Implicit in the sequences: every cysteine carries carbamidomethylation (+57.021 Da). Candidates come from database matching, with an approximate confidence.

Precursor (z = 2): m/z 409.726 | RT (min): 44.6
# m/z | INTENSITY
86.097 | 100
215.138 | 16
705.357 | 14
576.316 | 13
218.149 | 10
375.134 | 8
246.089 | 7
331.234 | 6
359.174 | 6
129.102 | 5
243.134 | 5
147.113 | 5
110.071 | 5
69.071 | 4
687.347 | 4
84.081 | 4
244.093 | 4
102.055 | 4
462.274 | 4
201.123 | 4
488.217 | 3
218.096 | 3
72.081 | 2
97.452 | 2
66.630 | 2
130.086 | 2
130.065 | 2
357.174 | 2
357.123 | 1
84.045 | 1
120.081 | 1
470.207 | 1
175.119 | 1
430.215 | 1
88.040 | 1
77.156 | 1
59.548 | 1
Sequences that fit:
  IENMIAK: confident
Molecular formula: C35H63N9O11S; Matched intensity: 91%; Bonds covered: 6 of 6; Taxon: Plasmodium berghei; Measured neutral mass: 817.437 Da
Peaks accounted for:
147.113: y1
218.149: y2
331.234: y3
462.274: y4
576.316: y5
705.357: y6
243.134: b2
357.174: b3
488.217: b4
129.102: y1-H2O
130.086: y1-NH3
201.123: y2-NH3
687.347: y6-H2O
470.207: b4-H2O
215.138: a2
218.096: int(NM-CO)
244.093: int(EN)
246.089: int(NM)
357.123: int(ENM-H2O)
359.174: int(NMI)
375.134: int(ENM)
84.045: imm E-H2O
84.081: imm K-NH3
86.097: imm L/I
102.055: imm E

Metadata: The peptides result from digestion with trypsin. The instrument in this experiment was Q Exactive Plus.